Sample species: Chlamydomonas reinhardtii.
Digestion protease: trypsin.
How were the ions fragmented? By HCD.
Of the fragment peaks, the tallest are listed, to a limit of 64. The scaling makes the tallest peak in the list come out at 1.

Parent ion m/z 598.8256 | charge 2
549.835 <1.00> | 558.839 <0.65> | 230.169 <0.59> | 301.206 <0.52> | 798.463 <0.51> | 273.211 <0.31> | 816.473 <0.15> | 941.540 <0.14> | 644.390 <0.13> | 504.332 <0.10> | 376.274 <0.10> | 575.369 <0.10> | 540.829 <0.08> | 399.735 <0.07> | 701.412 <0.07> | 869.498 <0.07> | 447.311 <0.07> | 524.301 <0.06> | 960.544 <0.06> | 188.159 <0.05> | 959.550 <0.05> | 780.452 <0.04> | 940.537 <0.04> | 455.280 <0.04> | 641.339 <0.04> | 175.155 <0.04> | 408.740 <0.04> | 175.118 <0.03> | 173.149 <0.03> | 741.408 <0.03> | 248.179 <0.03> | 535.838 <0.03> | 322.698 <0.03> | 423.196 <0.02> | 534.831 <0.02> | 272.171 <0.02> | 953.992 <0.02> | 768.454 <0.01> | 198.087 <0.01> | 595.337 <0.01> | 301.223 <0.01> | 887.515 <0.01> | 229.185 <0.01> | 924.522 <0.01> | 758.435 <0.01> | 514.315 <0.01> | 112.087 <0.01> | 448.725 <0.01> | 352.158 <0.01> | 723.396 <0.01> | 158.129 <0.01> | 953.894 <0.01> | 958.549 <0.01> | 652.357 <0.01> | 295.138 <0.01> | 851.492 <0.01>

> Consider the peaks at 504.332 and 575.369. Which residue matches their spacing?
The gap equals 71.037 and corresponds to alanine (A), which has a residue mass of 71.037.

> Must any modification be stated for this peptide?
Yes; a TMT 6/10/11-plex tag on the N-terminus, phosphorylation on S4 and a TMT 6/10/11-plex tag on K8.

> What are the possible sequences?
[TMT6plex]-APGS[Phospho]AGAK[TMT6plex] (prob. 0.99)

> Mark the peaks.
| m/z | ion |
|---|---|
| 549.835 | p-H3PO4^2+ |
| 230.169 | cleaved tag |
| 301.206 | b1 |
| 798.463 | y7-H3PO4 |
| 273.211 | a1 |
| 644.390 | y5-H3PO4 |
| 504.332 | y3 |
| 376.274 | y1 |
| 575.369 | y4 |
| 399.735 | y7-H3PO4^2+ |
| 701.412 | y6-H3PO4 |
| 447.311 | y2 |
| 524.301 | b4-H3PO4 |
| 455.280 | b3 |
| 322.698 | y5-H3PO4^2+ |
| 595.337 | b5-H3PO4 |
| 448.725 | y7^2+ |
| 723.396 | b7-H3PO4 |
| 652.357 | b6-H3PO4 |

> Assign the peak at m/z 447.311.
Ion y2 is the peak at m/z 447.311: the last 2 residues (AK), charge 1+.

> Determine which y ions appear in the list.
y1, y2, y3, y4 and y7.